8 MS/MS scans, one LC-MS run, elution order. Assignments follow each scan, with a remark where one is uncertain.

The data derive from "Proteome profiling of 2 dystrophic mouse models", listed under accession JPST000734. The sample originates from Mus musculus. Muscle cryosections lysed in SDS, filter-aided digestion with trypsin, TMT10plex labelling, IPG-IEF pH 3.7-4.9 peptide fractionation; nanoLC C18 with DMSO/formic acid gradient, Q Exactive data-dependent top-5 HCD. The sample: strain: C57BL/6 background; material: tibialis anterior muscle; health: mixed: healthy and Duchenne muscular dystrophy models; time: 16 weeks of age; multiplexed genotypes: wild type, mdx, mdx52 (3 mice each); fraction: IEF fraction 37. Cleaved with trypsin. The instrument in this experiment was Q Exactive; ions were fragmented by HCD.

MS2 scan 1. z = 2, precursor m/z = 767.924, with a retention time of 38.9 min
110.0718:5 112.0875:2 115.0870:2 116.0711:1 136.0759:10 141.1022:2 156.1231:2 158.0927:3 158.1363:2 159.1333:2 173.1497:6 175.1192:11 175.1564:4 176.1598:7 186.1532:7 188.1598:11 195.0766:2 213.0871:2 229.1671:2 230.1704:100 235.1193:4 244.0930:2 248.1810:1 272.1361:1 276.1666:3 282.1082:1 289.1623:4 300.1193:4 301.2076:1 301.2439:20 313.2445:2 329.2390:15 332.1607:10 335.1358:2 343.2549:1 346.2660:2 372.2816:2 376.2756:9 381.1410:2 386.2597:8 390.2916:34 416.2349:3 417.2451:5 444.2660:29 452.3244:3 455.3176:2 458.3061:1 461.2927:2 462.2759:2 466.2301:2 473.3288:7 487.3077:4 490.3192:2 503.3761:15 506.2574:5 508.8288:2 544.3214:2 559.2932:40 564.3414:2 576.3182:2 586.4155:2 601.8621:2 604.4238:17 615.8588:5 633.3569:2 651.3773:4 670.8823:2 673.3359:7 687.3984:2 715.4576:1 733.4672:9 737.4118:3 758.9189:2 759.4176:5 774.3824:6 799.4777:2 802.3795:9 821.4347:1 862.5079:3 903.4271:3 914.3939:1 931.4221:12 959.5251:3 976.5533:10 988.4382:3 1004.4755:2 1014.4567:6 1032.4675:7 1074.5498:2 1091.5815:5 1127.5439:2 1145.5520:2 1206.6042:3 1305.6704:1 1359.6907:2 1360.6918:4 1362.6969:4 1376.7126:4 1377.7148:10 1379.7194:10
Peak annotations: none
Best match: unknown

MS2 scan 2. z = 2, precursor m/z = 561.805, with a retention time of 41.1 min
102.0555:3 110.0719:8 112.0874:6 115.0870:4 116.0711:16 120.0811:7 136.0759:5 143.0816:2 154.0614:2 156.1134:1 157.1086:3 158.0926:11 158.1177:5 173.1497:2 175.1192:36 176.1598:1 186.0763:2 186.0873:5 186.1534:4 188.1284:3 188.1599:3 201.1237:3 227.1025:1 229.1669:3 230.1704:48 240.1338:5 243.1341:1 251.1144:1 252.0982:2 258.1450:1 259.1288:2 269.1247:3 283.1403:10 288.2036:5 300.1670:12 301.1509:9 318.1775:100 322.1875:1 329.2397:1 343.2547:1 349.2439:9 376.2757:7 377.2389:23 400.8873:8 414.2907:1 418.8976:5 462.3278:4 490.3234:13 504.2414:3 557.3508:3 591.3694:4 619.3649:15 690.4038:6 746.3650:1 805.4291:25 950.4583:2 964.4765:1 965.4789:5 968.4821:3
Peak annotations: y1 175.1192 | y2 318.1775 | y4 504.2414 | y6 746.3650 | b1 377.2389 | b2 490.3234 | b3 619.3649 | b4 690.4038 | b5 805.4291 | y1-H2O 157.1086 | y1-NH3 158.0926 | y2-H2O 300.1670 | y2-NH3 301.1509 | a1 349.2439 | a2 462.3278 | a3 591.3694 | int. LE 243.1341 | imm(E) 102.0555 | imm(R-NH3) 112.0874 | imm(F) 120.0811 | whole tag 230.1704
Best match: [TMT6plex]-FLEADE[Methyl]R
Confidence in the match: good, 90%
Cleavages seen: 6 of 6

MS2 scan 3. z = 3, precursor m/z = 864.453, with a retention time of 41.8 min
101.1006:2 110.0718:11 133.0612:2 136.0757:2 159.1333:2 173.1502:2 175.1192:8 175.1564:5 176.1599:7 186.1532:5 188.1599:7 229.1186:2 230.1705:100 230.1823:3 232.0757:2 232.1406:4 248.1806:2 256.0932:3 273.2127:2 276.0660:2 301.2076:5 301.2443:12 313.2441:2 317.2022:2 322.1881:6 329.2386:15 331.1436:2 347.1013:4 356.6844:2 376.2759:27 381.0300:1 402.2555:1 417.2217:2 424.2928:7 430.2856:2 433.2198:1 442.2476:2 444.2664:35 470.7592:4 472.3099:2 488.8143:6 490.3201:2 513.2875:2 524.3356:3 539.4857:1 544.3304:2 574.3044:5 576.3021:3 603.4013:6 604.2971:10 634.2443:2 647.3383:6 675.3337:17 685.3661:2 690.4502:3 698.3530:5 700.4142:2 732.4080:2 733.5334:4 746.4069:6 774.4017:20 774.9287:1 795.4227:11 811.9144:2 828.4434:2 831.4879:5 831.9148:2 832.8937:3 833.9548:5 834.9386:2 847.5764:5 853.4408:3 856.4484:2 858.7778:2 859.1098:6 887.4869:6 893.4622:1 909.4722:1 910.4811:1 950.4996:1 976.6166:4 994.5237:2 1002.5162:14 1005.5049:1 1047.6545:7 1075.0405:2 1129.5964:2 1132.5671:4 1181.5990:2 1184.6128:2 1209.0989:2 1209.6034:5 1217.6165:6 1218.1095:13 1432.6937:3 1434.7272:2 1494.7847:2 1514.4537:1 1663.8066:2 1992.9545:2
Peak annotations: y1 376.2759 | y2 733.5334 | y3 847.5764 | y3²⁺ 424.2928 | y4 976.6166 | y4²⁺ 488.8143 | y5 1047.6545 | y5²⁺ 524.3356 | y10²⁺ 795.4227 | y12²⁺ 909.4722 | y14²⁺ 994.5237 | b1 329.2386 | b2 444.2664 | b3 604.2971 | b4 675.3337 | b5 774.4017 | b6 887.4869 | b7 1002.5162 | y13-NH3²⁺ 950.4996 | a1 301.2443 | a3 576.3021 | a4 647.3383 | a5 746.4069 | p-NH3³⁺ 858.7778 | int. C[Carbamidomethyl]AV 331.1436 | int. DC[Carbamidomethyl]A 347.1013 | whole tag 230.1705
Best match: [TMT6plex]-VDC[Carbamidomethyl]AVLDC[Carbamidomethyl]ED[Dehydrated]GVAENK[TMT6plex]K[TMT6plex]
Confidence in the match: fair, 80%
Next best: [TMT6plex]-VDC[Carbamidomethyl]AVLDC[Carbamidomethyl]E[Dehydrated]DGVAENK[TMT6plex]K[TMT6plex] - speculative, 10%
The peaks do not settle the modification site.

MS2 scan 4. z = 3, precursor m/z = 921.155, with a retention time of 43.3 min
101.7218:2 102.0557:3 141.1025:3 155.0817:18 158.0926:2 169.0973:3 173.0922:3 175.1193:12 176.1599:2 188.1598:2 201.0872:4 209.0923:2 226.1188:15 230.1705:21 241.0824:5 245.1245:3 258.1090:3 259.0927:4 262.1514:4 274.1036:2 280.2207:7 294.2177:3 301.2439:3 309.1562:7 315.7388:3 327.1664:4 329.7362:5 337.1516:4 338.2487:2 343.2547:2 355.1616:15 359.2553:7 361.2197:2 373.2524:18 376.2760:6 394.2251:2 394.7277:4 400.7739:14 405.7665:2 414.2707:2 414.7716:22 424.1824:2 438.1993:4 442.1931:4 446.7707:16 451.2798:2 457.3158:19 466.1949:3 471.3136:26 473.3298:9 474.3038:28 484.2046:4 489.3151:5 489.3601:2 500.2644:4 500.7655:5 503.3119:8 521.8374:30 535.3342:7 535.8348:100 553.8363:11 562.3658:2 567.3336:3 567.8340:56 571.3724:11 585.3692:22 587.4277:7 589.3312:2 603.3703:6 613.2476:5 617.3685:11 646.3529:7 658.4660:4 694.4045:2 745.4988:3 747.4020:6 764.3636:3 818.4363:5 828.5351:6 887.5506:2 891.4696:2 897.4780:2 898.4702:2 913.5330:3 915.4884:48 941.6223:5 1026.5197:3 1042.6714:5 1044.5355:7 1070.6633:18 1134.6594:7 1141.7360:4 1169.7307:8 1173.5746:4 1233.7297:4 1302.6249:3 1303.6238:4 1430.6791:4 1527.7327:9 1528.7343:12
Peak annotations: y1 175.1193 | y2 262.1514 | y3 361.2197 | y4 474.3038 | y5 589.3312 | y6 646.3529 | y7 747.4020 | y8 818.4363 | y9 915.4884 | y10 1044.5355 | y11 1173.5746 | y12 1302.6249 | y14 1430.6791 | y15 1527.7327 | y15²⁺ 764.3636 | b1 587.4277 | b1²⁺ 294.2177 | b2 658.4660 | b2²⁺ 329.7362 | b3 745.4988 | b3²⁺ 373.2524 | b4²⁺ 446.7707 | b5²⁺ 503.3119 | b6 1134.6594 | b6²⁺ 567.8340 | b7 1233.7297 | b7²⁺ 617.3685 | b9²⁺ 694.4045 | y1-NH3 158.0926 | y2-NH3 245.1245 | y9-H2O 897.4780 | y9-NH3 898.4702 | y10-H2O 1026.5197 | b4-CH4SO 828.5351 | b5-CH4SO 941.6223 | b6-CH4SO 1070.6633 | b7-CH4SO 1169.7307 | int. PGA 226.1188 | int. GAE 258.1090 | int. TGD 274.1036 | int. PATG 327.1664 | int. PGAE 355.1616 | int. PATGD 442.1931 | int. PGAEE 484.2046 | int. PGAEEE 613.2476 | imm(E) 102.0557 | whole tag 230.1705 | y12 13C 1303.6238 | y15 13C 1528.7343
Best match: [TMT6plex]-K[TMT6plex]ASM[Oxidation]LEVPGAEEEPATGDLVSR as its M+1 isotope
Confidence in the match: firm, 99%
Cleavages seen: 21 of 21

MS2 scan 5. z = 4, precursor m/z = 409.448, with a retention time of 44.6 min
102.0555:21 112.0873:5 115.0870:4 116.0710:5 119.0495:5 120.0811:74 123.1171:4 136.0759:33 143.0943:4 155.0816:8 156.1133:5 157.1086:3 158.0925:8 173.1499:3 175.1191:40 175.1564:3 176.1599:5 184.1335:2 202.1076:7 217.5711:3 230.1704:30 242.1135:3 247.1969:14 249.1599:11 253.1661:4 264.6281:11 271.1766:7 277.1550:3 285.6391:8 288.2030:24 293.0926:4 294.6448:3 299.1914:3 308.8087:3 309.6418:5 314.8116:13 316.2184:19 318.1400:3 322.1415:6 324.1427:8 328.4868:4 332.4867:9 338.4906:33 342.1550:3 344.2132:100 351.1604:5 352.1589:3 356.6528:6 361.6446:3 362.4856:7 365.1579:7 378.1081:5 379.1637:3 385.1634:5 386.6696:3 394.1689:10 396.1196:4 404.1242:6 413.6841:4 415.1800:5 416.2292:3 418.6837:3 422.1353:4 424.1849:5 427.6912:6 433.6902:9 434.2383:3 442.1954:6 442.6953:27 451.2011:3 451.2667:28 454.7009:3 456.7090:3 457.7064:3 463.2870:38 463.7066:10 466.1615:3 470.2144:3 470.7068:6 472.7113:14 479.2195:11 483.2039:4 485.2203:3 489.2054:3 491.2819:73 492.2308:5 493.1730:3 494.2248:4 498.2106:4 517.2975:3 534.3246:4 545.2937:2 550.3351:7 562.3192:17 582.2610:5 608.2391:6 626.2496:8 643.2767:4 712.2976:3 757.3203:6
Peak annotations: y1 175.1191 | y2 288.2030 | y3 451.2667 | y4 550.3351 | y5²⁺ 352.1589 | y7²⁺ 424.1849 | y8²⁺ 472.7113 | b1 344.2132 | b2 491.2819 | b3 562.3192 | y1-H2O 157.1086 | y1-NH3 158.0925 | y2-NH3 271.1766 | y3-NH3 434.2383 | y6-H2O²⁺ 386.6696 | y7-H2O²⁺ 415.1800 | y8-H2O²⁺ 463.7066 | b3-NH3 545.2937 | a1 316.2184 | a2 463.2870 | a3 534.3246 | int. PG 155.0816 | int. PGS 242.1135 | int. YL-CO 249.1599 | int. YL 277.1550 | imm(E) 102.0555 | imm(R-NH3) 112.0873 | imm(F) 120.0811 | imm(Y) 136.0759 | whole tag 230.1704
Best match: [TMT6plex]-NFAEPGSDVYLR + a calcium ion in place of two protons (+37.947 Da) (site open)
Confidence in the match: good, 90%

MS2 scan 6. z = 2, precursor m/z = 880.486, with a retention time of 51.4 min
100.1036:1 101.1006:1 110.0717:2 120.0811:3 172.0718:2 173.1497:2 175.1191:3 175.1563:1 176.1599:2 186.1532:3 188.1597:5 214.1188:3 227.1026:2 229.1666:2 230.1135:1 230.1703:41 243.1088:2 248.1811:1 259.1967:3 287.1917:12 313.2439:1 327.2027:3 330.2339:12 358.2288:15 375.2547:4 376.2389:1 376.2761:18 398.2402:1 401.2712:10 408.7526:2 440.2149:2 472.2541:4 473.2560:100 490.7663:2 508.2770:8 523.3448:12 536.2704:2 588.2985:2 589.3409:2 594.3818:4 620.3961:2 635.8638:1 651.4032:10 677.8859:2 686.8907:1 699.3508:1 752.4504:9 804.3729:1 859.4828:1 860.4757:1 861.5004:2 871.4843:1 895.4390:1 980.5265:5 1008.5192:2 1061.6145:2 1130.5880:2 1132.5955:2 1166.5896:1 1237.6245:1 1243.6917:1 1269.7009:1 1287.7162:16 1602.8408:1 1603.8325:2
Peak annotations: y1 376.2761 | y2 523.3448 | y3 594.3818 | y4 651.4032 | y5 752.4504 | y8 1061.6145 | y10 1287.7162 | b1 287.1917 | b2 358.2288 | b3 473.2560 | b5 699.3508 | b7 895.4390 | b8 1008.5192 | b10 1166.5896 | b11 1237.6245 | y10-H2O 1269.7009 | a1 259.1967 | a2 330.2339 | a8 980.5265 | p-H2O²⁺ 871.4843 | int. PE 227.1026 | int. TGA 230.1135 | int. PED[Dehydrated]VI 536.2704 | imm(F) 120.0811 | whole tag 230.1703
Best match: [TMT6plex]-GADPED[Dehydrated]VITGAFK[TMT6plex]
Confidence in the match: good, 85%
Cleavages seen: 10 of 12

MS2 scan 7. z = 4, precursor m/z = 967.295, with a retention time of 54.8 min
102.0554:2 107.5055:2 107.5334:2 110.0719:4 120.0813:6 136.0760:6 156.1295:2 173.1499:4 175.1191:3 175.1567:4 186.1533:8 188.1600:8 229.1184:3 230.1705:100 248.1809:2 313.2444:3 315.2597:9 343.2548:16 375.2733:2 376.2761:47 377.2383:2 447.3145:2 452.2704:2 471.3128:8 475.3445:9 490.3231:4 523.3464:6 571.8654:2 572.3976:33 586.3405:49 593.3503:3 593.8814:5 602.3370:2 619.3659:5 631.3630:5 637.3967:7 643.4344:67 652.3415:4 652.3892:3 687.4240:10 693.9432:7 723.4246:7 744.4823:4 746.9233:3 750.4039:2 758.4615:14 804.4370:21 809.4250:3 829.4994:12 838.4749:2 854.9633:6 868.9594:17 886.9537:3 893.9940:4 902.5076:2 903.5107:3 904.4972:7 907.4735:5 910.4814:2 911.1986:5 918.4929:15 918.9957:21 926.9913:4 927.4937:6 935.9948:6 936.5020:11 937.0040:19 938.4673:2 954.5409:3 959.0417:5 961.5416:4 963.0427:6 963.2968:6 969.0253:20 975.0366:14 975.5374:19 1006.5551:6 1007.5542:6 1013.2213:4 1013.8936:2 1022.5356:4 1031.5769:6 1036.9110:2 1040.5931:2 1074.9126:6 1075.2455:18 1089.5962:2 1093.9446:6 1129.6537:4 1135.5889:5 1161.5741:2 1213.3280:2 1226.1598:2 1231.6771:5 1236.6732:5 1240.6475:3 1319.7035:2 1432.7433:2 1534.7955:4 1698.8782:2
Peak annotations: y1 376.2761 | y2 475.3445 | y3 572.3976 | y4 643.4344 | y5 758.4615 | y6 829.4994 | y7²⁺ 593.8814 | y8²⁺ 637.3967 | y9²⁺ 693.9432 | y11²⁺ 838.4749 | y12²⁺ 902.5076 | y13²⁺ 959.0417 | y16²⁺ 1129.6537 | y23³⁺ 1093.9446 | b1 343.2548 | b2 471.3128 | b3 586.3405 | b6 907.4735 | b8 1135.5889 | b9²⁺ 746.9233 | b10²⁺ 804.4370 | b11²⁺ 868.9594 | b12²⁺ 918.4929 | b13²⁺ 975.0366 | b14²⁺ 1031.5769 | b22³⁺ 1074.9126 | y12-NH3²⁺ 893.9940 | a1 315.2597 | int. VE 229.1184 | int. EK[TMT6plex]D 602.3370 | int. SK[TMT6plex]AD 631.3630 | int. EISK[TMT6plex] 687.4240 | imm(E) 102.0554 | imm(Y) 136.0760 | whole tag 230.1705 | b12²⁺ 13C 918.9957 | b13²⁺ 13C 975.5374 | b22³⁺ 13C 1075.2455
Best match: [TMT6plex]-LQDYTGVEK[TMT6plex]DEVILQC[Carbamidomethyl]EISK[TMT6plex]ADAPVK[TMT6plex] as its M+1 isotope
Confidence in the match: firm, 99%
Cleavages seen: 21 of 25

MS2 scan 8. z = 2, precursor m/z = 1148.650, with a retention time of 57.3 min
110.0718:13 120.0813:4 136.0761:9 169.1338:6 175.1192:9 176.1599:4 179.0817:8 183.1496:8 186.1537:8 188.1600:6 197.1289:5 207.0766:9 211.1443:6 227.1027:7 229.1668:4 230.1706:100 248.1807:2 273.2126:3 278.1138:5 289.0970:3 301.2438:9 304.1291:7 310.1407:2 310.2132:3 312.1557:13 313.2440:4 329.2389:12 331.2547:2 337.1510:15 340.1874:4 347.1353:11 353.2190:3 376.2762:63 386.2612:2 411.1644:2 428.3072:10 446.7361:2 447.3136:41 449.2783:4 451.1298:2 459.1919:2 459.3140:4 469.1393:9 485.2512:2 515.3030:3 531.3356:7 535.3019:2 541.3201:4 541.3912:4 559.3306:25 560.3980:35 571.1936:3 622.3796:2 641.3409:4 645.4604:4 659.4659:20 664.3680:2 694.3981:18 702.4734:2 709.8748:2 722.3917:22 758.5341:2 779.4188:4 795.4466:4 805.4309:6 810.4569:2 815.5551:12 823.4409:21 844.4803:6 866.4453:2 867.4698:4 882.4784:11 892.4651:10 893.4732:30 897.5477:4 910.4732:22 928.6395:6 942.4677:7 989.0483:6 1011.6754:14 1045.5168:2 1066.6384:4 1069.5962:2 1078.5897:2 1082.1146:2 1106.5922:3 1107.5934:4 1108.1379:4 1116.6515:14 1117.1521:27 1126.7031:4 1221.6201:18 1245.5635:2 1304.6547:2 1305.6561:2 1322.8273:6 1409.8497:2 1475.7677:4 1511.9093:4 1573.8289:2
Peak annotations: y1 376.2762 | y2 447.3136 | y3 560.3980 | y4 659.4659 | y5 758.5341 | y6 815.5551 | y7 928.6395 | b2 559.3306 | b3 722.3917 | b4 823.4409 | b5 910.4732 | b7 1106.5922 | b8 1221.6201 | y8-CH4SO 1011.6754 | y9-CH4SO 1126.7031 | y11-CH4SO 1322.8273 | y12-CH4SO 1409.8497 | b2-H2O 541.3201 | b4-H2O 805.4309 | b5-H2O 892.4651 | b9-CH4SO 1304.6547 | b12-CH4SO 1573.8289 | a2 531.3356 | a3 694.3981 | a4 795.4466 | a5 882.4784 | p-CH4SO²⁺ 1116.6515 | int. PVD 312.1557 | int. PVDM[Oxidation] 459.1919 | imm(Y) 136.0761 | whole tag 230.1706 | b7 13C 1107.5934 | p-CH4SO²⁺ 13C 1117.1521 | b9-CH4SO 13C 1305.6561
Best match: [TMT6plex]-TK[Succinyl]YTSPVDM[Oxidation]LGVVLAK[TMT6plex]
Confidence in the match: good, 90%
Cleavages seen: 13 of 15